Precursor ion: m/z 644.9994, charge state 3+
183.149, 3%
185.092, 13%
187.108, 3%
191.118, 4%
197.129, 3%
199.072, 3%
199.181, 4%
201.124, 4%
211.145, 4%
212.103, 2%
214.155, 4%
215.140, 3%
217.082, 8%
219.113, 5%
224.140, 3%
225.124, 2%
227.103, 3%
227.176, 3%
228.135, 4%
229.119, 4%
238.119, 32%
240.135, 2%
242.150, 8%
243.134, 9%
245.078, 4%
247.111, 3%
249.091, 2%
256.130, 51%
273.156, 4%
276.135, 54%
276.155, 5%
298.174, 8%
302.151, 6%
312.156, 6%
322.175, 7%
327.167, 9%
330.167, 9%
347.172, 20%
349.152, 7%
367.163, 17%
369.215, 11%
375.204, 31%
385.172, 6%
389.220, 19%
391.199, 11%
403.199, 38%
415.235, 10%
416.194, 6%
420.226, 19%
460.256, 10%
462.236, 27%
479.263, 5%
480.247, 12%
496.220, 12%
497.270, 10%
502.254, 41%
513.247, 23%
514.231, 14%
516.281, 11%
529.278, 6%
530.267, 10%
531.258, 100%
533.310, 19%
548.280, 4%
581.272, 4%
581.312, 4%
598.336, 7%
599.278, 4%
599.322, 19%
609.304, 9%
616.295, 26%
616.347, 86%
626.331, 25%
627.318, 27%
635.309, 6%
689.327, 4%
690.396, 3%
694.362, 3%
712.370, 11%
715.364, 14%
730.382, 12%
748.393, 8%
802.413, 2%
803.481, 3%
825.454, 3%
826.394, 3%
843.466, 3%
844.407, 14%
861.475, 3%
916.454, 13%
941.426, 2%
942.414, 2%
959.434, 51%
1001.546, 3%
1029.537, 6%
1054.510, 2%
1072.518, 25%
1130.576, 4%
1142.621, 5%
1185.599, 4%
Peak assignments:
y_2	276.155
y_4	502.254
y_5	616.295
y_6	715.364
y_7	844.407
y_8	959.434
y_9	1072.518
y_10	1185.599
b_2	247.111
b_5	548.280
b_6	635.309
b_7	748.393
b_8	861.475
y_7-H2O	826.394
y_8-H2O	941.426
y_8-NH3	942.414
y_9-H2O	1054.510
b_5-H2O	530.267
b_7-H2O	730.382
b_8-H2O	843.466
Proposed sequence: VM[Oxidation]TSISILLDEVNPEEK - confident, 99%
Modified residues: oxidation on M2 | Elemental formula: C83H141N19O31S | Calculated mass: 1931.9762 Da | Error: +0.1 ppm | Matched intensity: 20% | Bonds covered: 11 of 16 | Species: Saccharomyces cerevisiae

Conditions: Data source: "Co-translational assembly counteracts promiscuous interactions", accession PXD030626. Derived from Saccharomyces cerevisiae. Sample conditions: material: affinity pull-down eluate. For digestion, trypsin was used. The mass spectrometer used for acquisition was Orbitrap Fusion Lumos. These are deconvoluted peaks, so an ion of higher charge, the precursor included, can appear at its 1+ m/z.